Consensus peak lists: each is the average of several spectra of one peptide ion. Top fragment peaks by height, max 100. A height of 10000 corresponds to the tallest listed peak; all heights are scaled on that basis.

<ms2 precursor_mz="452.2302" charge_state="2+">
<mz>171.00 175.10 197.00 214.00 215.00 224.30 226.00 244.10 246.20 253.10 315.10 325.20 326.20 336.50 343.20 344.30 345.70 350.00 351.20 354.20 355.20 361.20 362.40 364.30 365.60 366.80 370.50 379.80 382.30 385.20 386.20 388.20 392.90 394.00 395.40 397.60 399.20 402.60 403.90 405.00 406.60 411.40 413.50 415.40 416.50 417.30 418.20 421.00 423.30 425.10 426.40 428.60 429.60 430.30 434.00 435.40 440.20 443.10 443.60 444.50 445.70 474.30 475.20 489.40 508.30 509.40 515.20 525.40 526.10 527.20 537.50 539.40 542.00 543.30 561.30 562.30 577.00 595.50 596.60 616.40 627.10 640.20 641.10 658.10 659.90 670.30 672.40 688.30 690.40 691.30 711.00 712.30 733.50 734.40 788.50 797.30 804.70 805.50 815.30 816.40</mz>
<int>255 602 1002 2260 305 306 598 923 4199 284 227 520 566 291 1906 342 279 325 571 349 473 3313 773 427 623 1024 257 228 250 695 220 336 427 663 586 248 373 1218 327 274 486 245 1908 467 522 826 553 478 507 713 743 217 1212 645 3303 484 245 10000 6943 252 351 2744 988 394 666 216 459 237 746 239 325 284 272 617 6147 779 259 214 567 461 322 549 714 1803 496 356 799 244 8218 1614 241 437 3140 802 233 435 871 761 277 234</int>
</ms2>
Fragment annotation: {"y1": 175.10, "b2-NH3": 197.00, "b2": 214.00, "y2": 246.20, "b3-H2O": 325.20, "b3-NH3": 326.20, "b3": 343.20, "y3": 361.20, "y3 M+1": 362.40, "y7(2+)": 402.60, "b4": 430.30, "precursor-H2O(2+)": 443.10, "y4": 474.30, "y4 M+1": 475.20, "y5": 561.30, "y5 M+1": 562.30, "y6-H2O": 672.40, "y6": 690.40, "y6 M+1": 691.30, "b7-NH3": 712.30}
Peptide: VNESLDAR
Match probability: 0.99
Modified residues: none
Chemical formula: C36H62N12O15
Calculated monoisotopic mass: 902.4458 Da
Intensity explained: 49%
Cleavages seen: 7 of 7
Protein's organism: Schizosaccharomyces pombe
Residues the ladder does not order: none

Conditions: Derived from Schizosaccharomyces pombe. The peptide ions were fragmented by CID. The fragment scans are low resolution (about ±0.5 m/z).